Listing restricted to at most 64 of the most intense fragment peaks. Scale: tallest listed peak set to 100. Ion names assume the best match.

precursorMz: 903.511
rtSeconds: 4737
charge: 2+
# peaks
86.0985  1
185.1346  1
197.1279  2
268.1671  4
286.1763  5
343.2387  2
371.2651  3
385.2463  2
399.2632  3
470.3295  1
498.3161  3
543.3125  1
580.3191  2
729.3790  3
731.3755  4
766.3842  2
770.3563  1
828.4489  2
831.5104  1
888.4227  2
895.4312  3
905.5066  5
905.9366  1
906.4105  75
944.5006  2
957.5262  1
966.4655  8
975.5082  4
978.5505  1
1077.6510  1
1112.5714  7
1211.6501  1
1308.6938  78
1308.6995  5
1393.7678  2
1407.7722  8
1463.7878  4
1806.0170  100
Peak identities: 86.0985 immonium L/I, 197.1279 b(2)-H2O+, 268.1671 b(3)-H2O+, 286.1763 b(3)+, 343.2387 y(3)+, 371.2651 a(4)+, 385.2463 int. TAIV, 399.2632 b(4)+, 543.3125 y(5)+, 729.3790 y(7)+, 828.4489 y(8)+, 831.5104 b(8)+, 975.5082 y(9)+, 1077.6510 b(10)+, 1112.5714 y(10)+, 1211.6501 y(11)+, 1308.6938 y(12)+, 1407.7722 y(13)+, 1463.7878 b(14)+, 1806.0170 precursor+
Peptide matches:
1. LTAIVPVHFVGEEAPVK 99%
Chemical formula: C85H136N20O23
Matched intensity: 66%
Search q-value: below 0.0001
Protein: Large ribosomal subunit protein bL25 (rplY, A0A0D0RQ90)
Residues: 103-119
Protein's organism: Pseudomonas fluorescens

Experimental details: Derived from Pseudomonas fluorescens. Recorded for this sample: material: cells; medium: BHI broth; time: 24 h growth; extract: whole-cell lysate, tryptic digest. Peptides were produced with trypsin as the protease. Measured on TripleTOF 6600.